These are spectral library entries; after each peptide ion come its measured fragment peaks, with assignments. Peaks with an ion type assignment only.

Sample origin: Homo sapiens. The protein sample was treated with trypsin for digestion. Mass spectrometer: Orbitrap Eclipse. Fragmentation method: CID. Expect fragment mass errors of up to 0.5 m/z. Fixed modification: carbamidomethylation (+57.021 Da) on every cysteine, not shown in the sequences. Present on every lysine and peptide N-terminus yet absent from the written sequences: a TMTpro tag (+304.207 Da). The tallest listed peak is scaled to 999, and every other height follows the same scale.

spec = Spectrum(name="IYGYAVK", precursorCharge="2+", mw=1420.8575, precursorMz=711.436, data=[(390.27,166,"a1"),(418.29,450,"b1"),(419.21,64,"b1 13C"),(451.28,999,"y1"),(452.27,85,"y1 13C"),(550.40,190,"y2"),(551.42,26,"y2 13C"),(581.38,237,"b2"),(582.40,50,"b2 13C"),(621.41,244,"y3"),(622.38,34,"y3 13C"),(638.34,138,"b3"),(639.35,29,"b3 13C"),(702.55,84,"precursor-18^2+"),(784.47,119,"y4"),(785.37,26,"y4 13C"),(801.42,167,"b4"),(802.39,32,"b4 13C"),(841.51,310,"y5"),(842.52,67,"y5 13C"),(872.44,264,"b5"),(873.45,73,"b5 13C"),(971.53,321,"b6"),(972.54,101,"b6 13C"),(1004.54,899,"y6"),(1005.52,183,"y6 13C")])
Probability correct: 0.99

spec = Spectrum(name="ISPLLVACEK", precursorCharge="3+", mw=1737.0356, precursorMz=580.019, data=[(370.72,195,"y3^2+"),(414.83,169,"b5^2+"),(451.33,511,"y1"),(452.30,69,"y1 13C"),(455.81,125,"y5^2+"),(464.38,659,"b6^2+"),(499.92,999,"b7^2+"),(512.50,20,"y6^2+"),(562.37,201,"y2-18"),(644.48,118,"b9^2+"),(715.48,45,"b4"),(722.36,30,"y3-18"),(740.41,326,"y3"),(741.38,67,"y3 13C"),(811.39,150,"y4"),(812.43,34,"y4 13C"),(828.57,165,"b5"),(829.58,43,"b5 13C"),(910.50,18,"y5"),(927.62,215,"b6"),(928.60,65,"b6 13C"),(998.67,144,"b7"),(999.63,52,"b7 13C")])
Probability correct: 0.99